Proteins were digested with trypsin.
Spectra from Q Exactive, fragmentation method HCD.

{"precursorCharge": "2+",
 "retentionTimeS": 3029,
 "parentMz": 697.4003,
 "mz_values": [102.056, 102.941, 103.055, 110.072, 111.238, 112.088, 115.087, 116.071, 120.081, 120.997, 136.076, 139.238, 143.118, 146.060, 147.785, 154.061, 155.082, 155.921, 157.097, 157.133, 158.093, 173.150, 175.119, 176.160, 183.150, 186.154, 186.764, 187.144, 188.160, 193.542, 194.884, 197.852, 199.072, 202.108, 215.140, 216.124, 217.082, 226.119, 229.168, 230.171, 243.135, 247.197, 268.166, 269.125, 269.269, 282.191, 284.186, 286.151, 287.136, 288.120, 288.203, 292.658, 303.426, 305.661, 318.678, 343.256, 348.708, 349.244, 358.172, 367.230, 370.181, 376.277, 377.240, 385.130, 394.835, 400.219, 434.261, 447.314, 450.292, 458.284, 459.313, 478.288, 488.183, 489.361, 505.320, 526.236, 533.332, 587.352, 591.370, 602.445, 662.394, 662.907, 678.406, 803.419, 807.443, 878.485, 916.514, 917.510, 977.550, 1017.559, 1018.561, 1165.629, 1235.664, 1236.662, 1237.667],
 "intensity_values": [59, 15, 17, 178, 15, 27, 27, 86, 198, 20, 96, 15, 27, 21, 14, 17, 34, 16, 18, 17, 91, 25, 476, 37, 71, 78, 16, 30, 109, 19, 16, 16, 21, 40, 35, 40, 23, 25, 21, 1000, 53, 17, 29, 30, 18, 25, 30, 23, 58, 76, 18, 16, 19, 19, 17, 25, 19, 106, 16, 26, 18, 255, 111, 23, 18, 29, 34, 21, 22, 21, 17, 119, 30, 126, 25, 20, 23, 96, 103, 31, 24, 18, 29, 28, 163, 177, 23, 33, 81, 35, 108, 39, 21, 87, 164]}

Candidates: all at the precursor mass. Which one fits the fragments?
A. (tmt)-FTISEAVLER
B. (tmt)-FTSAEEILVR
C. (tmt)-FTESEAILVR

A.

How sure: 0.99
Fragment matches:
tag ion	230.171
y1	175.119
immonium F	120.081
b6	878.485
b5	807.443
b2	478.288
b1	377.240
a1	349.244
b3	591.370
y5	587.352
y1-NH3	158.093
b7	977.550
internal-SEA	288.120
immonium E	102.056
y2-NH3	287.136
y9	1017.559
y3-NH3	400.219
b4	678.406
y7	803.419
immonium R-NH3	112.088
y2-H2O	286.151
y8	916.514
a2	450.292